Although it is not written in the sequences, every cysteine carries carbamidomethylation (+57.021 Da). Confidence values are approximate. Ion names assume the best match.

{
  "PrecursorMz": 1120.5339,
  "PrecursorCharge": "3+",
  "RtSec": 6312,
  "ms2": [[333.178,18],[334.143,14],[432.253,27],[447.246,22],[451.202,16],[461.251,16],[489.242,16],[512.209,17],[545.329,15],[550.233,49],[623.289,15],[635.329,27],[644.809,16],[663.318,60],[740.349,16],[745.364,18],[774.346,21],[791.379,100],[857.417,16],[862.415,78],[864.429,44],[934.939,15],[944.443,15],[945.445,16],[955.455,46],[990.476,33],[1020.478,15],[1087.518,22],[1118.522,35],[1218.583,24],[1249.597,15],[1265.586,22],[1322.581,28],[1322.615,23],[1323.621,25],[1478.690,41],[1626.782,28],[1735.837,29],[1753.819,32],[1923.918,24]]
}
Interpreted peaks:
* 333.178 = y3
* 545.329 = y5
* 550.233 = b5
* 663.318 = b6
* 774.346 = b7-NH3
* 791.379 = b7
* 862.415 = b8
* 955.455 = y8
* 990.476 = b10
* 1118.522 = y9
* 1218.583 = b12
* 1249.597 = y23++
* 1265.586 = y10
* 1322.615 = y11
* 1323.621 = y11 iso1
* 1478.690 = y13
* 1735.837 = y15-H2O
* 1753.819 = y15
* 1923.918 = y17
Ranking:
1. AFMEALQAGADISMIGQFGVGFYSCYLVADK 99%
Modified residues: only the fixed ones | Calculated monoisotopic mass: 3358.5712 Da | Matched intensity: 62% | Bonds covered: 15 of 30 | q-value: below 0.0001

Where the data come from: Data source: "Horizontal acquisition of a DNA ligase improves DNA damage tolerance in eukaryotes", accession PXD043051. Sample origin: Adineta vaga. The digesting enzyme was trypsin. Instrument: timsTOF Pro.